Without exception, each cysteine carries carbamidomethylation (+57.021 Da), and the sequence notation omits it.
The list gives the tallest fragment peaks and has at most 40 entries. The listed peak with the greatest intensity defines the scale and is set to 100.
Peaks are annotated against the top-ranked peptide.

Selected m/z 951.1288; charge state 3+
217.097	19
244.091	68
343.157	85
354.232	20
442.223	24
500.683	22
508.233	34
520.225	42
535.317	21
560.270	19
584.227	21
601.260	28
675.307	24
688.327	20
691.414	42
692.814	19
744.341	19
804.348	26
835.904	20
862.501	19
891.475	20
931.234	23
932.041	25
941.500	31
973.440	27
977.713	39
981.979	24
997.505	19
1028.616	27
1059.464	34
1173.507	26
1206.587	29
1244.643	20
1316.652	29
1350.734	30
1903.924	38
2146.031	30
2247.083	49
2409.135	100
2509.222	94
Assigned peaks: 601.260 (y5), 1059.464 (y9), 1173.507 (y10 +N), 835.904 (y15²⁺), 2146.031 (y19), 2247.083 (y20 +T), 2509.222 (y22 +VY), 244.091 (b2 +DQ), 343.157 (b3 +V), 442.223 (b4 +V), 688.327 (b6-H2O), 1903.924 (b17-NH3)
Proposed sequence: DQVVYTAIQYGIDIVNQQAMSDSHR
Assignment confidence: 0.90
Molecular formula: C122H191N35O42S; Calculated monoisotopic mass: 2850.3607 Da; Mass error: +1.4 ppm; Matched intensity: 40%; Bond coverage: 9 of 24; Protein match: Long-chain-fatty-acid--CoA ligase ACSBG2 (Acsbg2, Q2XU92); Position in protein: 600-624

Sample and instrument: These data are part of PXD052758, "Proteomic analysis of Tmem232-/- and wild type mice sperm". Source organism: Mus musculus. Sperm lysed in 8 M urea with protease inhibitors, sonicated, BCA-quantified, trypsin-digested, TMT-labelled; UPLC coupled to timsTOF Pro; MaxQuant search against UniProt mouse. Conditions of this sample: material: sperm from caudal epididymis; time: 8 weeks old; multiplexed genotypes: Tmem232 knockout and wild type. The digesting enzyme was trypsin. What were the spectra measured on? timsTOF Pro. Fragment peaks have been charge-reduced to 1+ wherever their charge could be determined.